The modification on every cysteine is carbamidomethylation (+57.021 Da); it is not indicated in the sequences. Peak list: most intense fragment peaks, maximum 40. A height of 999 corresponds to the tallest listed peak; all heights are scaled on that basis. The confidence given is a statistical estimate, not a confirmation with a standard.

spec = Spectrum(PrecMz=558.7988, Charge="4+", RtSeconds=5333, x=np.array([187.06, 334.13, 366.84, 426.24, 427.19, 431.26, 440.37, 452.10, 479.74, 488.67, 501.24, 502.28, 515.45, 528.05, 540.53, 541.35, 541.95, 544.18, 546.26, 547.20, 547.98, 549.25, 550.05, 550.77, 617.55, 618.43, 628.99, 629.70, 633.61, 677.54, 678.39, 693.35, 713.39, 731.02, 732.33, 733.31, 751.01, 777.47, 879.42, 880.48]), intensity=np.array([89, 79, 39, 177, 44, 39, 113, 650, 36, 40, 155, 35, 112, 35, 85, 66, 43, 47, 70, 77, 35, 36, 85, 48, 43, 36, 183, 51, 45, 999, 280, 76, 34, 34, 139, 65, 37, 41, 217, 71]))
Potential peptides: {"FKLDLDFPNLPYLIDGSHK": 0.90}
Modified residues: none | Share of listed intensity explained: 60% | Backbone bonds with an ion: 5 of 18 | Species: Mus musculus | Residues the ladder does not order: F1-L5, N9-L10, P11-K19
Ion assignments: 677.54 (y12++), 452.10 (y12+++), 879.42 (b7+), 628.99 (y11++), 501.24 (y13+++), 732.33 (b6+ or b12++), 440.37 (b7++), 515.45 (y9++), 880.48 (b7+ iso1), 617.55 (b5+), 366.84 (b6++), 751.01 (y13++)

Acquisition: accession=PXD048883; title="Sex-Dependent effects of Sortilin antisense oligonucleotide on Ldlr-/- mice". Organism of origin: Mus musculus. Aortic arches bead-homogenized, digested with the iST kit (30 µg protein); label-free nanoLC-MS/MS on C18 (90 min gradient) with an Orbitrap Fusion Lumos, top-speed CID and ion-trap MS/MS. Experimental condition: material: aortic arch; genotype: Ldlr knockout; medium: high-fat diet; time: 15 weeks of treatment; treatment: control antisense oligonucleotide (ASO-CT). The protein sample was treated with trypsin for digestion. Fragment spectra were generated by CID and measured on Orbitrap Fusion Lumos. Fragment m/z values are accurate only to about 0.5.